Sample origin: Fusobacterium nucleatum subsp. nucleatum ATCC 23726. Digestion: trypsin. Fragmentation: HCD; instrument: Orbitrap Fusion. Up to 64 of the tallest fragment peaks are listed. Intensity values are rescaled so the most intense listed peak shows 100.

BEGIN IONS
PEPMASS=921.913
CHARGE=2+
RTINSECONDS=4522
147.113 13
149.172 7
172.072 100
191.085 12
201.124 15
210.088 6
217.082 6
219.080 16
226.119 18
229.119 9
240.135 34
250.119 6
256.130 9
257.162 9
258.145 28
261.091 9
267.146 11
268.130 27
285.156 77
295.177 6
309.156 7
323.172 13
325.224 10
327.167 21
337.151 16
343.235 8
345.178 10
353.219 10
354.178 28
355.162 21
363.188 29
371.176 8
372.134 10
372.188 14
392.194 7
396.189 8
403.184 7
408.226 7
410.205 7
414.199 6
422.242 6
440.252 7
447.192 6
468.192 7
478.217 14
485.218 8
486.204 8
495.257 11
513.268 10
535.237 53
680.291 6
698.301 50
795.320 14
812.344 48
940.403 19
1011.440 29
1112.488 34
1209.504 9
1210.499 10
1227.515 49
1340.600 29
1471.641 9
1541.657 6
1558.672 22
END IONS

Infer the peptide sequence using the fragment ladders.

The precursor at m/z 921.913, charge 2+, has a neutral mass of 1841.811 Da.

y ions in order from the C-terminus, measured from water plus a proton (19.018):
y1 147.113: +128.095 = K
y3 363.188: +216.075 = maybe D + T, or E + S; order not shown
y4 478.217: +115.029 = D
y5 535.237: +57.020 = G
y6 698.301: +163.064 = Y
y7 812.344: +114.043 = N
y8 940.403: +128.059 = Q
y9 1011.440: +71.037 = A
y10 1112.488: +101.048 = T
y11 1227.515: +115.027 = D
y12 1340.600: +113.085 = L/I
y13 1471.641: +131.041 = M
y14 1558.672: +87.031 = S
Subtracting the last y ion from MH+: 284.15 = maybe F + H, or Q + R; order not shown

b fragments, read from the N-terminus, starting with one proton (1.007):
b2 172.072: +171.065 = maybe G + N; order not shown
b3 285.156: +113.084 = L/I
b4 372.188: +87.032 = S

Partial sequence: (171.065 Da)LSMLDTAQNYGD(216.075 Da)K. L is written for L/I.

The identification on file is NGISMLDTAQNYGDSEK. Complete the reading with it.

171.065 = NG (calculated 171.064)
216.075 = SE (calculated 216.075)
Calculated mass 1841.810 Da; observed 1841.811 Da.

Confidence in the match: firm
Identified fragments: 172.072 = b2; 285.156 = b3; 535.237 = y5; 698.301 = y6; 1227.515 = y11; 812.344 = y7; 1112.488 = y10; 1340.600 = y12; 1011.440 = y9; 363.188 = y3; 258.145 = y2-H2O; 354.178 = b4-H2O; 268.130 = b3-NH3; 1558.672 = y14; 355.162 = b4-NH3; 940.403 = y8; 219.080 = int(SM); 201.124 = int(IS); 372.188 = b4; 478.217 = y4; 795.320 = y7-NH3; 147.113 = y1; 191.085 = int(SM-CO); 267.146 = b3-H2O; 1210.499 = y11-NH3; 345.178 = y3-H2O; 1471.641 = y13; 229.119 = int(LD); 257.162 = a3; 1209.504 = y11-H2O; 485.218 = b5-H2O; 486.204 = b5-NH3; 447.192 = int(SMLD); 217.082 = int(DT); 1541.657 = y14-NH3; 680.291 = y6-H2O